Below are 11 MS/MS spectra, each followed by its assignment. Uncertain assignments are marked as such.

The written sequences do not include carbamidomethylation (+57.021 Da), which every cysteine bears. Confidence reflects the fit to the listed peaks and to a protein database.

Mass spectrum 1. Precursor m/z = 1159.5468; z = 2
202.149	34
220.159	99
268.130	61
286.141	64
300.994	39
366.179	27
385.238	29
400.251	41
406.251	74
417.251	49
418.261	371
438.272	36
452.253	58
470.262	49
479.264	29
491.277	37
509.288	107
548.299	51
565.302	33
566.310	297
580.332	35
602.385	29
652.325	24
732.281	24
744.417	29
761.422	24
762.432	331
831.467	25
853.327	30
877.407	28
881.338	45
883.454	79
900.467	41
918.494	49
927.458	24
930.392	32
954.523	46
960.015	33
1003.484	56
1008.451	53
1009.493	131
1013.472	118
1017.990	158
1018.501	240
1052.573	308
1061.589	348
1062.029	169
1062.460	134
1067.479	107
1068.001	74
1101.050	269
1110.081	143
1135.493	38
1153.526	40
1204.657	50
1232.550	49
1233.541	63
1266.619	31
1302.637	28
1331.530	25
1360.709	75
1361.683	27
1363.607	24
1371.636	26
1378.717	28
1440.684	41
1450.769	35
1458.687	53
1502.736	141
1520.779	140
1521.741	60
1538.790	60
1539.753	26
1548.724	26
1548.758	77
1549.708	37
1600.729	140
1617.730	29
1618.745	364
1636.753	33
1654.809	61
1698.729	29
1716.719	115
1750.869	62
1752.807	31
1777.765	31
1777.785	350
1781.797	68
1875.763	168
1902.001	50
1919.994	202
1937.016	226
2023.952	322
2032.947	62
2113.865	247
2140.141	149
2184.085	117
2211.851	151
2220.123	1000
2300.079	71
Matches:
1. ALPTSK(+4.03)PEGS(+79.97)LHSS(+79.97)PVGPSSSK(+4.03) - 0.85
2. ALPTSK(+4.03)PEGS(+79.97)LHS(+79.97)SPVGPSSSK(+4.03) - 0.05
Matched peaks under the best match: 418.261 [internal PTSK(+4.03)]; 1618.745 [y16-H3PO4]; 762.432 [y8]; 566.310 [y6]; 1018.501 [y20-H3PO4(2+)]; 1716.719 [y16]; 1067.479 [y20(2+)]; 509.288 [y5]; 220.159 [y2-H2O]; 286.141 [internal PTS]; 1750.869 [y17-H3PO4]; 268.130 [internal PTS-H2O]; 1654.809 [b16-H3PO4]; 452.253 [b5-H2O]; 1458.687 [b14-H3PO4]; 548.299 [y6-H2O]; 1204.657 [b12-H3PO4]; 470.262 [b5]; 918.494 [y10-H3PO4]; 954.523 [b10-H3PO4]; 1153.526 [y11]; 1135.493 [y11-H2O]; 491.277 [y5-H2O]; 1752.807 [b16]; 1266.619 [y12]; 1698.729 [y16-H2O]; 602.385 [b6]; 744.417 [y8-H2O]; 1302.637 [b12]; 1371.636 [b13-H2O]; 831.467 [y9-H3PO4]

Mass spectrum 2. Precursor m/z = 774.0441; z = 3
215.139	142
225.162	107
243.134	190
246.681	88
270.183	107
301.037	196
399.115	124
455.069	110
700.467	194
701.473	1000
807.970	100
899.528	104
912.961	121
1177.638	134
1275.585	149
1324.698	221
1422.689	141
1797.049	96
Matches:
1. GVLEGDDVLFYDES(+79.97)PPPR(+6.02)PK(+4.03) - 0.85
2. something else - 0.15
Matched peaks: 701.473 [y6]; 1324.698 [y11-H3PO4]; 243.134 [internal LE]; 1275.585 [y10]; 215.139 [internal LE-CO]; 1422.689 [y11]; 1177.638 [y10-H3PO4]; 270.183 [b3]; 899.528 [y8-H3PO4]

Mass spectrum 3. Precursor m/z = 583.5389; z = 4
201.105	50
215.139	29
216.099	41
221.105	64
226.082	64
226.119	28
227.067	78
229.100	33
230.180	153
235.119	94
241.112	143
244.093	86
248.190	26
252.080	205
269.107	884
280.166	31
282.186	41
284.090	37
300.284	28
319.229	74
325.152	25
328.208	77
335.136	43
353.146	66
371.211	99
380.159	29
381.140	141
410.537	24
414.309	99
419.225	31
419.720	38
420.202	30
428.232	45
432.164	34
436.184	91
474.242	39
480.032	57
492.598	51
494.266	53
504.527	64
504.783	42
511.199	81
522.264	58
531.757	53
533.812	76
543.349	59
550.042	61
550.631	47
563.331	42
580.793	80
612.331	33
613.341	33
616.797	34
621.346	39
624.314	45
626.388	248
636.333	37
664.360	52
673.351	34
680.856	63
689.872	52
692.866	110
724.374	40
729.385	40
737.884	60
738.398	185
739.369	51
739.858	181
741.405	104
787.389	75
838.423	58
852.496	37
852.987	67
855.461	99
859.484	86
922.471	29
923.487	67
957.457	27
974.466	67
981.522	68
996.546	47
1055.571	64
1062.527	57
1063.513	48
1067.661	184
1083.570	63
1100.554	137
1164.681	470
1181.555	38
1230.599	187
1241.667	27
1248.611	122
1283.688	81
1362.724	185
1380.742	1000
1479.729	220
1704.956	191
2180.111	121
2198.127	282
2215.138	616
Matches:
1. QDGPMPK(+4.03)PHSVSLNDT(+79.97)ETR(+6.02)K(+4.03) - 0.95
Matched peaks: 626.388 [y5-H3PO4]; 1704.956 [y15-H3PO4]; 738.398 [y13-H3PO4(2+)]; 381.140 [b4-NH3]; 1248.611 [b12-NH3]; 741.405 [y6-H3PO4]; 414.309 [y3]; 371.211 [y6-H3PO4(2+)]; 855.461 [y7-H3PO4]; 244.093 [b2]; 511.199 [b5-H2O]; 580.793 [b11-H2O(2+)]; 227.067 [b2-NH3]; 787.389 [y13(2+)]; 974.466 [b9-H2O]; 852.987 [y15-H3PO4(2+)]; 226.082 [b2-H2O]; 1055.571 [y9-H3PO4]; 680.856 [b13-H2O(2+)]; 737.884 [b14-H2O(2+)]; 543.349 [y4]; 838.423 [b8-NH3]; 531.757 [b10-NH3(2+)]; 689.872 [y12-H3PO4(2+)]; 624.314 [b12-H2O(2+)]; 428.232 [y7-H3PO4(2+)]; 216.099 [a2]; 724.374 [y5]; 621.346 [y11-H3PO4(2+)]; 284.090 [b3-NH3]; 420.202 [y6(2+)]; 380.159 [b4-H2O]; 1241.667 [y11-H3PO4]

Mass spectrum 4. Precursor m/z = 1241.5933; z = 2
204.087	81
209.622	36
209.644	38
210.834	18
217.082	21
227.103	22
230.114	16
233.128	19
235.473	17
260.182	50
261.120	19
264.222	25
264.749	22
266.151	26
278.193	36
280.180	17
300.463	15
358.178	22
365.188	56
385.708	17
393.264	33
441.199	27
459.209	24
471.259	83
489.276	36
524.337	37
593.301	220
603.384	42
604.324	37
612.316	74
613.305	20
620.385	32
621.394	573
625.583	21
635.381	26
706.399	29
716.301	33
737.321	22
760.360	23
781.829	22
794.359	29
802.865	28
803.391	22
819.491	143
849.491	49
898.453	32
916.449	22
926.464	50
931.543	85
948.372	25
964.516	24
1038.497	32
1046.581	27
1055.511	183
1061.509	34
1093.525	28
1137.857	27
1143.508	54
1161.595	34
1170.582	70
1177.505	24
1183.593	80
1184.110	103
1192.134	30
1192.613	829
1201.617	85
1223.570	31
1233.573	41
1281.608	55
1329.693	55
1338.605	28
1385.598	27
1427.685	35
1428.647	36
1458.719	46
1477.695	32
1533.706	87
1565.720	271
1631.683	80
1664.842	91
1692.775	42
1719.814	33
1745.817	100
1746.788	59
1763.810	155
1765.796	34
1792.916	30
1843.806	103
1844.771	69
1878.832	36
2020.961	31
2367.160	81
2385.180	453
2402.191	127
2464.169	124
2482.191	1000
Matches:
1. R(+6.02)SDLDLGYEPEGSAS(+79.97)PTPPYLK(+4.03) - 0.75
2. R(+6.02)SDLDLGYEPEGS(+79.97)ASPTPPYLK(+4.03) - 0.25
Matched peaks under the best match: 2482.191 [parent]; 1192.613 [parent-H3PO4(2+)]; 621.394 [y5]; 1565.720 [b15-H3PO4]; 593.301 [b5]; 1055.511 [b9]; 1763.810 [b17-H3PO4]; 819.491 [y7]; 1843.806 [b17-H2O]; 471.259 [internal PPYL]; 1183.593 [y11-H2O]; 1844.771 [b17-NH3]; 365.188 [b3]; 1329.693 [y13-H3PO4]; 1281.608 [b11]; 926.464 [b8]; 1458.719 [y14-H3PO4]; 524.337 [y4]; 1427.685 [y13]; 1719.814 [y15]; 1038.497 [b9-NH3]; 1338.605 [b12]; 1046.581 [y10-H3PO4]; 264.222 [y2]; 358.178 [internal PPY]; 227.103 [internal EP]

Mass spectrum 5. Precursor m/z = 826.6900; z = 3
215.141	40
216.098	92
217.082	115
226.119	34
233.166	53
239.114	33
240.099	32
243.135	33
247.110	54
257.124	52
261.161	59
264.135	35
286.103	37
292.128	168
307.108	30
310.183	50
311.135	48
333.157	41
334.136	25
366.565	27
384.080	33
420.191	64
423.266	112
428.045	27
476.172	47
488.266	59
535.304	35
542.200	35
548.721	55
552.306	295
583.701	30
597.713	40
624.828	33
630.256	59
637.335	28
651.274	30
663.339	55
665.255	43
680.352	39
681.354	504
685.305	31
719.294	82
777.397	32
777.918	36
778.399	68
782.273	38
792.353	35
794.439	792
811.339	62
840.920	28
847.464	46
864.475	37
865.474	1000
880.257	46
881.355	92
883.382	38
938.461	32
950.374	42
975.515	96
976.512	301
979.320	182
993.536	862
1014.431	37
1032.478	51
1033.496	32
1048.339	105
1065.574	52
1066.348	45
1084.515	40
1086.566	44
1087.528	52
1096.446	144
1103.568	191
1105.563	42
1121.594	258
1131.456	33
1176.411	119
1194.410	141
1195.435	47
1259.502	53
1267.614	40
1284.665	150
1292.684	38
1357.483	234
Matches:
1. SES(+79.97)PDHM(+15.99)VSQYQQALEEIER(+6.02) - 0.98
Matched peaks: 865.474 [y7]; 993.536 [y8]; 794.439 [y6]; 681.354 [y5]; 976.512 [y8-NH3]; 552.306 [y4]; 1121.594 [y9]; 1357.483 [b11]; 979.320 [b8]; 292.128 [internal QY]; 1284.665 [y10]; 1096.446 [b10-H3PO4]; 1194.410 [b10]; 1176.411 [b10-H2O]; 217.082 [b2]; 423.266 [y3]; 1048.339 [b9-H2O]; 975.515 [y8-H2O]; 881.355 [b8-H3PO4]; 216.098 [internal SQ]; 420.191 [internal QYQ]; 488.266 [y8-H2O(2+)]; 630.256 [b11-H3PO4(2+)]; 548.721 [b10-H3PO4(2+)]; 663.339 [y5-H2O]; 247.110 [internal M(+15.99)V]; 1259.502 [b11-H3PO4]; 257.124 [internal QQ]; 310.183 [y2]; 880.257 [b7]; 847.464 [y7-H2O]; 1066.348 [b9]; 215.141 [internal LE-CO]; 597.713 [b10(2+)]; 782.273 [b7-H3PO4]; 286.103 [b3-H3PO4]; 264.135 [internal QY-CO]; 243.135 [internal LE]; 384.080 [b3]

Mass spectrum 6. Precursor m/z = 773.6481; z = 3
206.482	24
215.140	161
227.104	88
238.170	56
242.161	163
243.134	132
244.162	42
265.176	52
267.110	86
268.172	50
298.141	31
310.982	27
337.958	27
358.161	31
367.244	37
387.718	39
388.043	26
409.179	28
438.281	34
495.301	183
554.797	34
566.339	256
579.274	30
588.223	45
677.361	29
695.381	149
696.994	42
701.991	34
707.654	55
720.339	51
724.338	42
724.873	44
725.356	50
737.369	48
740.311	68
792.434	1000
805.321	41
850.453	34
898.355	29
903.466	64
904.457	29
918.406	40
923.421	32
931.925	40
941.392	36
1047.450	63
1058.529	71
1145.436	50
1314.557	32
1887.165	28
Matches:
1. LEDDDK(+4.03)S(+79.97)EESS(+79.97)QPEAGAVSR(+6.02) - 0.60
2. LEDDDK(+4.03)S(+79.97)EES(+79.97)SQPEAGAVSR(+6.02) - 0.35
Matched peaks under the best match: 792.434 [y8]; 566.339 [y6]; 495.301 [y5]; 215.140 [a2]; 695.381 [y7]; 243.134 [b2]; 227.104 [internal PE]; 903.466 [y9-NH3]; 1047.450 [b9-H3PO4]; 720.339 [b6]; 1145.436 [b9]; 268.172 [y2]; 588.223 [b5]; 918.406 [b8-H3PO4]; 387.718 [y8-H2O(2+)]; 367.244 [y3]; 438.281 [y4]; 358.161 [b3]; 298.141 [internal PEA]; 677.361 [y7-H2O]

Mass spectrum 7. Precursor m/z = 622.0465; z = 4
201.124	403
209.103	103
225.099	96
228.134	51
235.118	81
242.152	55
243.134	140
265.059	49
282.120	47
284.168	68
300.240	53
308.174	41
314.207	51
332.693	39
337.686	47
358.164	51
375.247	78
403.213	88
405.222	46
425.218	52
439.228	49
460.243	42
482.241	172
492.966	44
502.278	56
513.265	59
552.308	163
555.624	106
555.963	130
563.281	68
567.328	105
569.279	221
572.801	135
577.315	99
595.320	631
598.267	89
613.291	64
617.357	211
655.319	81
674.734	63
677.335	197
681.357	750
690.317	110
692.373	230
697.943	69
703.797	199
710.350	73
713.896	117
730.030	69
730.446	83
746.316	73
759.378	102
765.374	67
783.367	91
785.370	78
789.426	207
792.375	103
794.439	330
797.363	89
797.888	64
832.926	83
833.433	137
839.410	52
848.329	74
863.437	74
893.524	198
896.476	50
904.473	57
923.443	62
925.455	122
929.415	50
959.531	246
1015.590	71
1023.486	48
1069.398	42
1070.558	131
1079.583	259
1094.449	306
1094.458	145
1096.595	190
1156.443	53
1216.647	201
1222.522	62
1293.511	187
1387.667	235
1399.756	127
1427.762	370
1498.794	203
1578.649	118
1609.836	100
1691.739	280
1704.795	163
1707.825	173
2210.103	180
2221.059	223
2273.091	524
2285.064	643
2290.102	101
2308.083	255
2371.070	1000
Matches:
1. LSSESHHGGS(+79.97)PIHWVLPAGM(+15.99)SAK(+4.03) - 0.75
2. LSSES(+79.97)HHGGSPIHWVLPAGM(+15.99)SAK(+4.03) - 0.10
3. something else - 0.15
Matched peaks under the best match: 681.357 [y7]; 2285.064 [y21]; 201.124 [b2]; 794.439 [y8]; 1691.739 [b15]; 1079.583 [y10]; 2308.083 [y22-CH4SO]; 2221.059 [y21-CH4SO]; 617.357 [y7-CH4SO]; 1216.647 [y11]; 703.797 [b13(2+)]; 1707.825 [y16]; 713.896 [y13(2+)]; 1609.836 [y16-H3PO4]; 730.446 [y8-CH4SO]; 1015.590 [y10-CH4SO]; 513.265 [y5]; 1156.443 [b11]

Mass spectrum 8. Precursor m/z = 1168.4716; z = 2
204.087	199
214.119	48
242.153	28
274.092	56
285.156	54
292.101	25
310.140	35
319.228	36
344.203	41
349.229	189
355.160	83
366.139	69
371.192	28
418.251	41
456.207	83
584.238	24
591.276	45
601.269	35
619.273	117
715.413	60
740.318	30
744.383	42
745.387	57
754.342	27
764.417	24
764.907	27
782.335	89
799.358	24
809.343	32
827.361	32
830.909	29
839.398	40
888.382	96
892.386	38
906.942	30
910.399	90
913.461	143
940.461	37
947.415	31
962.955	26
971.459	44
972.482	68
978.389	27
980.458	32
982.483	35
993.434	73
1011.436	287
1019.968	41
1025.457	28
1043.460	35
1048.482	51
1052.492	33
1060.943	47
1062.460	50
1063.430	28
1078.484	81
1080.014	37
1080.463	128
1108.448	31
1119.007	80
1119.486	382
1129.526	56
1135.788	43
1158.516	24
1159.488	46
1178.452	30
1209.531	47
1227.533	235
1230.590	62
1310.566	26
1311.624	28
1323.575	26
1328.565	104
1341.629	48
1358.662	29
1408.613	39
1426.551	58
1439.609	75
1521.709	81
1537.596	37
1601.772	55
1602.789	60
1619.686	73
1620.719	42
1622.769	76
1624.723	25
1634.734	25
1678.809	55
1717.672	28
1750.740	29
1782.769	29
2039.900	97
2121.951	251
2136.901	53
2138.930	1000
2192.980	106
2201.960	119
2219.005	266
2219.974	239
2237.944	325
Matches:
1. TPEQYYQTFS(+79.97)PSSSHS(+79.97)PAR(+6.02) - 0.98
Matched peaks: 1119.486 [parent-H3PO4(2+)]; 1011.436 [b8]; 1227.533 [b10-H3PO4]; 349.229 [y3]; 913.461 [y9-H3PO4]; 1080.463 [y10-H3PO4]; 619.273 [b5]; 1328.565 [y12-H3PO4]; 910.399 [b7]; 782.335 [b6]; 355.160 [internal PEQ]; 456.207 [b4]; 1619.686 [y14-H3PO4]; 993.434 [b8-H2O]; 1426.551 [y12]; 2136.901 [y18-H3PO4]; 1159.488 [parent-H2O(2+)]; 591.276 [a5]; 418.251 [y4-H3PO4]; 892.386 [b7-H2O]; 1537.596 [y13-NH3]; 601.269 [b5-H2O]; 310.140 [b3-H2O]; 809.343 [y7-H2O]; 827.361 [y7]; 1178.452 [y10]; 740.318 [y6]; 1782.769 [y15-H3PO4]; 1717.672 [y14]; 754.342 [a6]; 1158.516 [b9]; 584.238 [internal EQYY]

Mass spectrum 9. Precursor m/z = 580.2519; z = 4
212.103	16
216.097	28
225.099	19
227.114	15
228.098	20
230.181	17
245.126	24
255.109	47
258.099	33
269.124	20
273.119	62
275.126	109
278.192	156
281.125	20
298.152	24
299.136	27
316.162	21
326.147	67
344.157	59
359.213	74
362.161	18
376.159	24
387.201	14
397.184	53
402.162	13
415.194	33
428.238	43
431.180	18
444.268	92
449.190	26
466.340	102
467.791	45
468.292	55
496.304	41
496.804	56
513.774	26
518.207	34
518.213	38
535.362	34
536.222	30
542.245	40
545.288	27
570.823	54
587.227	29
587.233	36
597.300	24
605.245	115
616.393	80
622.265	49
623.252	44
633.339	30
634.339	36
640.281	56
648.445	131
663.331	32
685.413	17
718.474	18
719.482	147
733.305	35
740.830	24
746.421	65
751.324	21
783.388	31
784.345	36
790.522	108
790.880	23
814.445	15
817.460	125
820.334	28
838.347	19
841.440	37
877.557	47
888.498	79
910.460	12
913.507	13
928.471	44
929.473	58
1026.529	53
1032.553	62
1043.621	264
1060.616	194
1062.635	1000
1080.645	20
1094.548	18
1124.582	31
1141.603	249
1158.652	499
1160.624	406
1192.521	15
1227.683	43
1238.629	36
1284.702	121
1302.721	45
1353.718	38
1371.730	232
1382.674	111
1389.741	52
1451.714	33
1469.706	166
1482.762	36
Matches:
1. HHSSSSQSGSSIQR(+6.02)HS(+79.97)PS(+79.97)PR(+6.02) - 0.60
2. HHSSSSQSGS(+79.97)SIQR(+6.02)HSPS(+79.97)PR(+6.02) - 0.20
3. HHSSSSQSGSS(+79.97)IQR(+6.02)HSPS(+79.97)PR(+6.02) - 0.15
Matched peaks under the best match: 1469.706 [y13-H3PO4]; 278.192 [y2]; 605.245 [b6-H2O]; 1382.674 [y12-H3PO4]; 275.126 [b2]; 444.268 [y4-H3PO4]; 623.252 [b6]; 542.245 [y4]; 518.213 [b5-H2O]; 1238.629 [y10-H3PO4]; 784.345 [y13(2+)]; 733.305 [b7-H2O]; 663.331 [y11-H3PO4(2+)]; 536.222 [b5]; 820.334 [b8-H2O]; 449.190 [b4]; 376.159 [b7(2+)]; 740.830 [y12(2+)]; 225.099 [b4(2+)]; 838.347 [b8]; 362.161 [b3]; 431.180 [b4-H2O]

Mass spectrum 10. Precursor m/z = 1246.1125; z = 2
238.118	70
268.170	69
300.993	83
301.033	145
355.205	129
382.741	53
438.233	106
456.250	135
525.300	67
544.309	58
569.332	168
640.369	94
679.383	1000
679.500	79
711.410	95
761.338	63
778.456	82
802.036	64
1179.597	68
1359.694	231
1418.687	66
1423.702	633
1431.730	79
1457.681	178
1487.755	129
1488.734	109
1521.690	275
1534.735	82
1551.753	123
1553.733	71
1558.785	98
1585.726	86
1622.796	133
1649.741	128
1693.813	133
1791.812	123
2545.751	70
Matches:
1. LSVSSLLAAGAPM(+15.99)SSSAS(+79.97)VPNLSSR(+6.02) - 0.25
2. LSVSSLLAAGAPM(+15.99)SSS(+79.97)ASVPNLSSR(+6.02) - 0.25
3. LSVSSLLAAGAPM(+15.99)SS(+79.97)SASVPNLSSR(+6.02) - 0.20
4. LSVSSLLAAGAPM(+15.99)S(+79.97)SSASVPNLSSR(+6.02) - 0.15
Matched peaks under the best match: 679.383 [y6]; 1423.702 [y14-H3PO4]; 1521.690 [y14]; 1457.681 [y14-CH4SO]; 569.332 [b6-H2O]; 456.250 [b5-H2O]; 1693.813 [y18-H3PO4]; 1622.796 [y17-H3PO4]; 355.205 [y3]; 1649.741 [y16]; 1791.812 [y18]; 1551.753 [y16-H3PO4]; 778.456 [y7]; 268.170 [y2]; 1179.597 [y12-H3PO4]; 761.338 [y14(2+)]

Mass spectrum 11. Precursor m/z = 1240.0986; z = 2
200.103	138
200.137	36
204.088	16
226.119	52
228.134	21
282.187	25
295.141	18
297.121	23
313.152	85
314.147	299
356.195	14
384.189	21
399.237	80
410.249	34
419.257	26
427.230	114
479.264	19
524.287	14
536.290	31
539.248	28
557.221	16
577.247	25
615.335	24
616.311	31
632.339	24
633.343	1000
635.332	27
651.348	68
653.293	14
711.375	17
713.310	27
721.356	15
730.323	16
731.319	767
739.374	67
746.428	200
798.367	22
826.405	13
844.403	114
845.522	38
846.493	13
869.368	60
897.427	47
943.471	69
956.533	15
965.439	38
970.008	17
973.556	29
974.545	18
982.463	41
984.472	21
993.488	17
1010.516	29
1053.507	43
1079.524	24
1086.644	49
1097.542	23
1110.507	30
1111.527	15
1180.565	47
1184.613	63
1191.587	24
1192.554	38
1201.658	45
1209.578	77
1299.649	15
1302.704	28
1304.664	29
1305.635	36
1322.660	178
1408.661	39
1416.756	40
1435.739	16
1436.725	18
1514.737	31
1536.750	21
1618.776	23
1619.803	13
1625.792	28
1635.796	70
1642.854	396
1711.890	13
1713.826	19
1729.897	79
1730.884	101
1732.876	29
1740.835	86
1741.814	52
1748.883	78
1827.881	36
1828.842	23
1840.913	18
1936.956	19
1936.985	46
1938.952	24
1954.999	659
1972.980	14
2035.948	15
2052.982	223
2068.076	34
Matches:
1. AQNLPQSPENTDLQVIPGS(+79.97)QTR(+6.02) - 0.98
Matched peaks: 633.343 [y6-H3PO4]; 731.319 [y6]; 1954.999 [y18-H3PO4]; 1642.854 [y15-H3PO4]; 314.147 [b3]; 2052.982 [y18]; 746.428 [y7-H3PO4]; 200.103 [b2]; 844.403 [y7]; 427.230 [b4]; 1730.884 [b16-H2O]; 1740.835 [y15]; 313.152 [internal PQS]; 399.237 [a4]; 1729.897 [y16-H3PO4]; 1748.883 [b16]; 1635.796 [b15]; 943.471 [y8]; 739.374 [b7]; 1184.613 [y10]; 226.119 [internal PQ]; 1086.644 [y10-H3PO4]; 1180.565 [b11]; 1201.658 [y11-H3PO4]; 1053.507 [y9-H2O]; 1416.756 [y13-H3PO4]; 1408.661 [b13]; 1827.881 [y16]; 410.249 [y3]; 2068.076 [y19-H3PO4]; 1514.737 [y13]; 536.290 [y5-H3PO4]; 973.556 [y9-H3PO4]; 1302.704 [y12-H3PO4]; 539.248 [internal PQSPE]; 713.310 [y6-H2O]; 577.247 [y4]; 282.187 [y2]; 1079.524 [b10]; 297.121 [b3-NH3]; 1618.776 [b15-NH3]; 1536.750 [b14]; 228.134 [internal NL]; 479.264 [y4-H3PO4]; 295.141 [internal PQS-H2O]; 711.375 [a7]; 557.221 [internal PENTD]; 721.356 [b7-H2O]; 1299.649 [y11]; 2035.948 [y18-NH3]; 524.287 [b5]; 653.293 [internal PQSPEN]; 356.195 [internal QNL]; 826.405 [y7-H2O]

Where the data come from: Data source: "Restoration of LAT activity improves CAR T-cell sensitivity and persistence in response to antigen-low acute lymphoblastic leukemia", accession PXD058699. The specimen is from Homo sapiens. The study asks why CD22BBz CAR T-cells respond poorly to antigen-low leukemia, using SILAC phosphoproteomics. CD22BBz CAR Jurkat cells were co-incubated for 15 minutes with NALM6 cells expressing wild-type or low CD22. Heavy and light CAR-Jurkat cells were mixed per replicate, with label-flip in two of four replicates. SDS/TCEP lysis, SP3 digestion with Lys-C/trypsin, TiO2 then Fe-NTA phosphopeptide enrichment, high-pH C18 fractionation into 12 concatenated fractions; SILAC (light/medium/heavy) analysed on Q Exactive HF-X. Enzyme used for proteolysis: trypsin. Recorded on Q Exactive HF-X. Charge deconvolution was applied to those fragments whose charge was readable.